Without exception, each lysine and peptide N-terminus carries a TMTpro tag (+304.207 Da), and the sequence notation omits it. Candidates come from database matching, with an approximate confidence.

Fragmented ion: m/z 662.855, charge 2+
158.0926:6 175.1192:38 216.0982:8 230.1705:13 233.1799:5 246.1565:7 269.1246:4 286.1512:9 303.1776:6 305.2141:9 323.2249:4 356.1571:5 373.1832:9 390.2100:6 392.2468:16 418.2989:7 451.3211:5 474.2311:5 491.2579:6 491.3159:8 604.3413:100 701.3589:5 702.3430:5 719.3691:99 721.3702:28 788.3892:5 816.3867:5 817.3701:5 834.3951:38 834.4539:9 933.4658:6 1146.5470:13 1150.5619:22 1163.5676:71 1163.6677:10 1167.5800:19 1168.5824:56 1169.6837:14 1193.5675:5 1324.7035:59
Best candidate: SVN[Deamidated]DLTSQR
P(correct): 0.99
Lower-ranked matches: -
Modified residues: deamidation on N3; Elemental formula: C48[13C]7H94N14[15N]2O21; Backbone bonds with an ion: 8 of 8; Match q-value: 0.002; Protein match: Myosin-7 (MYH7, P12883)
Peak identities:
604.3413: y5
719.3691: y6
1324.7035: prec
175.1192: y1
834.3951: y7
721.3702: b4
392.2468: b1
286.1512: y2-NH3
305.2141: intact tag
373.1832: y3-NH3
834.4539: b5
216.0982: int(SQ)
491.3159: b2
158.0926: y1-NH3
491.2579: y4
390.2100: y3
303.1776: y2
933.4658: y8
817.3701: y7-NH3
816.3867: y7-H2O
474.2311: y4-NH3
701.3589: y6-H2O
702.3430: y6-NH3

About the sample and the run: Organism: Homo sapiens. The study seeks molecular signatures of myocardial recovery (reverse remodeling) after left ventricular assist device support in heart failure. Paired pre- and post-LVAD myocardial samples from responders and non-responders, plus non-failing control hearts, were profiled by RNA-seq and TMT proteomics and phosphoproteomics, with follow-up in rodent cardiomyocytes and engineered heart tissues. Proteolytic enzyme: trypsin. MS instrument: Q Exactive HF-X. The software merged each recognised isotope cluster into one peak at charge 1.